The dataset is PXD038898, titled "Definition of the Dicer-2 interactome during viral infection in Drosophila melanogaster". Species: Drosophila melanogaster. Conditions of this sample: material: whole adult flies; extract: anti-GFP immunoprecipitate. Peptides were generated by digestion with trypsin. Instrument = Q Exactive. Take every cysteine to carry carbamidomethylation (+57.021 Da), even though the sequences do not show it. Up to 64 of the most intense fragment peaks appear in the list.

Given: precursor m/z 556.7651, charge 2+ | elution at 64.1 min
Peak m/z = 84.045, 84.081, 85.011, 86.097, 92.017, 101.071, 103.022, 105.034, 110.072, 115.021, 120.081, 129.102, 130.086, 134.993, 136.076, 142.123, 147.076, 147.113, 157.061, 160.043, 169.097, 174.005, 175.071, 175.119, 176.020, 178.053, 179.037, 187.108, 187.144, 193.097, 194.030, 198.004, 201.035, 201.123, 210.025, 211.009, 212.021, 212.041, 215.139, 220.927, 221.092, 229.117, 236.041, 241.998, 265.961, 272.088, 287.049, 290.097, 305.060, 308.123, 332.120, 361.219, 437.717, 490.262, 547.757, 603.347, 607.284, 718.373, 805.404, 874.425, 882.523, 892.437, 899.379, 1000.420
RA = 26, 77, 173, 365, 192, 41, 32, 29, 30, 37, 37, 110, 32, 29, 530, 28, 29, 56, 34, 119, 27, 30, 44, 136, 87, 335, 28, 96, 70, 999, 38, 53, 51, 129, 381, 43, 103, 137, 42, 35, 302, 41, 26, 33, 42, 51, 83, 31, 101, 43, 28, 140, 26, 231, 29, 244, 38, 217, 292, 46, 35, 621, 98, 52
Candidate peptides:
  GYSSDIESVR - secure, 99%
Molecular formula: C46H73N13O19; Calculated monoisotopic mass: 1111.5146 Da; Precursor mass error: +1.0 ppm; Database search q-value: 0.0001; Protein: Fragile X messenger ribonucleoprotein 1 homolog (Fmr1, Q9NFU0); Residues: 406-415; Protein's organism: Drosophila melanogaster; Measured neutral mass: 1111.516 Da
Ion assignments: [(175.119, "y_1 +R"), (361.219, "y_3 +SV"), (490.262, "y_4 +E"), (603.347, "y_5 +I"), (718.373, "y_6 +D"), (805.404, "y_7 +S"), (892.437, "y_8 +S"), (221.092, "b_2 +GY"), (308.123, "b_3 +S"), (874.425, "y_8-H2O"), (437.717, "y_8-H2O^2"), (193.097, "a_2"), (547.757, "parent-H2O^2"), (147.076, "int SS-CO"), (157.061, "int SS-H2O"), (169.097, "int SV-H2O"), (175.071, "int SS"), (187.108, "int SV"), (201.123, "int DI-CO"), (229.117, "int DI"), (272.088, "int SSD-H2O"), (290.097, "int SSD"), (84.045, "imm(E-H2O)"), (86.097, "imm(L/I)"), (136.076, "imm(Y)")]